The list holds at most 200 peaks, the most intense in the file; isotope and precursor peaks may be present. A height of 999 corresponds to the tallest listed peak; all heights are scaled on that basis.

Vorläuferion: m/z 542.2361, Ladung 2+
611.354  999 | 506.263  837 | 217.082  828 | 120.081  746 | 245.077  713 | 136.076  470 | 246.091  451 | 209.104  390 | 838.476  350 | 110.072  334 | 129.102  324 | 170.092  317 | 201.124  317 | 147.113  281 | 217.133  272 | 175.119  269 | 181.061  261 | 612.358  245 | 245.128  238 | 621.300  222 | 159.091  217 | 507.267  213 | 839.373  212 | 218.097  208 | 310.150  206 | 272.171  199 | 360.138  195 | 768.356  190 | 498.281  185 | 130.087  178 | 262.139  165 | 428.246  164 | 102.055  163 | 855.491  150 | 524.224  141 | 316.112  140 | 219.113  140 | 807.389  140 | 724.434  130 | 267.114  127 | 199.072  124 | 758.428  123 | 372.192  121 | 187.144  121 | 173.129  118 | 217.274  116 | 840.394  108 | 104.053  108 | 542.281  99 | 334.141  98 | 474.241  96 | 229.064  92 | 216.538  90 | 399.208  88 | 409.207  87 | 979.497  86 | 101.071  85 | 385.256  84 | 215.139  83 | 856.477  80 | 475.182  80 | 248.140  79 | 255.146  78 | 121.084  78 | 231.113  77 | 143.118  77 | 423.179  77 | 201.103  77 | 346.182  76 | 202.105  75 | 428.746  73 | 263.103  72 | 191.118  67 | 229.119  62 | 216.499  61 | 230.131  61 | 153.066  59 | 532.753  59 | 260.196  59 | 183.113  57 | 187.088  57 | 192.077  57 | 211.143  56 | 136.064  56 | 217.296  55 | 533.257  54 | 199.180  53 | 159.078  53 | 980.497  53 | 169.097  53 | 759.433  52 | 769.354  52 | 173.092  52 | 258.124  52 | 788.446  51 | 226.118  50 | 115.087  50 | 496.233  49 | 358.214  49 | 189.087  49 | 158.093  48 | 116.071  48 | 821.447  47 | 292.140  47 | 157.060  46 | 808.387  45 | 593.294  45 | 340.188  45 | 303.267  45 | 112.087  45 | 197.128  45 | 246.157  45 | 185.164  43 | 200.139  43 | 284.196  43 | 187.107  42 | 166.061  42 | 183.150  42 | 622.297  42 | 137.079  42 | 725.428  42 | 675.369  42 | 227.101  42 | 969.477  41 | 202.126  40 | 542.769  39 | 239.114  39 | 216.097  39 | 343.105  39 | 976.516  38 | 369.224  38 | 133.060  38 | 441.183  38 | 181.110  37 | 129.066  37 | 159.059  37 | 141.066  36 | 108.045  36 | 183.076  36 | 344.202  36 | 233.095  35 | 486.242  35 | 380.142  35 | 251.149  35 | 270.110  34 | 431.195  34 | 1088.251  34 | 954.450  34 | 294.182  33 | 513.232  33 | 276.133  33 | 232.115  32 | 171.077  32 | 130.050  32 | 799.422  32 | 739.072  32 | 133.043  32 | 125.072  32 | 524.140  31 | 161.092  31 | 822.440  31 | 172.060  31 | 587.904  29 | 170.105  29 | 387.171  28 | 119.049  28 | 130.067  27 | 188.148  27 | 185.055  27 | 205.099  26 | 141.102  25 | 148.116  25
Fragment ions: y1 = 147.113; y2 = 262.139; y3 = 409.207; y4 = 506.263; y6 = 768.356; b2 = 245.077; b3 = 316.112; y1-H2O = 129.102; y1-NH3 = 130.087; a2 = 217.082; int AFD = 334.141; int AFDP = 431.195; int DPFD = 475.182; imm. E = 102.055; imm. F = 120.081; imm. F 13C = 121.084; y1 13C = 148.116; y4 13C = 507.267; y6 13C = 769.354
Best hit: DEAFDPFDK (almost certain)
Modified residues: none
Formula: C49H66N10O18
Mass error: +1.8 ppm
Intensity explained: 27%
Cleavages seen: 6 of 8
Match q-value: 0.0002
Protein match: 1-phosphatidylinositol 4,5-bisphosphate phosphodiesterase gamma-1 (PLCG1, P19174)
Location: 1071-1079
Neutral mass: 1082.458 Da
Probable second peptide in the scan: NMNLPEIPR (2+), giving y1 = 175.119; b2 = 246.091; y2 = 272.171; y3 = 385.256; y5 = 611.354; y6 = 724.434; y7 = 838.476

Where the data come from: The analysed material came from Homo sapiens. Sample details: material: brain tissue; clinical group: control. The protein sample was treated with trypsin for digestion. Note that the data were acquired on Q Exactive HF with HCD fragmentation.